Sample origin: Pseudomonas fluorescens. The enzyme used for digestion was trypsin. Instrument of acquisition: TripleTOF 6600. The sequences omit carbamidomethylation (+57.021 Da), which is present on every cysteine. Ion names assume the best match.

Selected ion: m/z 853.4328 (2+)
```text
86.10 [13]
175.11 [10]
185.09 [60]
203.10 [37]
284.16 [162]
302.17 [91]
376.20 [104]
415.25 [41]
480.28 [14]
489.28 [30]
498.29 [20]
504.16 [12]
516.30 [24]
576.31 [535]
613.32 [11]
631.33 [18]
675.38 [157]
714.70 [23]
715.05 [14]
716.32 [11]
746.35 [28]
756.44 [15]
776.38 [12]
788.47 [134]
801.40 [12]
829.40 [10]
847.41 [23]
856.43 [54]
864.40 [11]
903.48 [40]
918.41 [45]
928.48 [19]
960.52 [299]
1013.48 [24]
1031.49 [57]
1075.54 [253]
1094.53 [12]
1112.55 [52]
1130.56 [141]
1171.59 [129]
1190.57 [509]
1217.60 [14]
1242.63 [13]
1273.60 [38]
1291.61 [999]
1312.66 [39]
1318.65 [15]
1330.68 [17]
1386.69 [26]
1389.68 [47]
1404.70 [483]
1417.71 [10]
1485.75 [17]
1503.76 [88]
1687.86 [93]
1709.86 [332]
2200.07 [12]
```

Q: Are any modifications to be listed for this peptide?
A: Modifications to report: none.

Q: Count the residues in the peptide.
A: Residue count: 16.

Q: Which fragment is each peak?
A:
imm(L/I): 86.10
b2-H2O: 185.09
b2: 203.10
b3-H2O: 284.16
b3: 302.17
y3: 376.20
b4: 415.25
y4: 489.28
b5-H2O: 498.29
b5: 516.30
y5: 576.31
b6-H2O: 613.32
b6: 631.33
y6: 675.38
b7: 746.35
y7: 788.47
y8: 903.48
b9: 918.41
y9: 960.52
b10-H2O: 1013.48
b10: 1031.49
y10: 1075.54
b11-H2O: 1112.55
b11: 1130.56
y11: 1190.57
b12: 1217.60
y12-H2O: 1273.60
y12: 1291.61
b13-H2O: 1312.66
b13: 1330.68
y13-H2O: 1386.69
y13: 1404.70
b14: 1417.71
y14-H2O: 1485.75
y14: 1503.76

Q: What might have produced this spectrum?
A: TTVLTDDGDLVSLSNR
Estimated probability: 0.99
Other possibilities: n/a

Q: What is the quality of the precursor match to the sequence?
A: The calculated m/z comes out at 853.4338, for an error of -1.1 ppm.

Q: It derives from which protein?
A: Small-conductance mechanosensitive channel (E4T65_02960, A0A4Y9TSI5), residues 249 to 264; number of other genes with the same peptide: 1.

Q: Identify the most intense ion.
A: m/z 1291.61 represents y12, namely the last 12 residues (TDDGDLVSLSNR), charge 1+.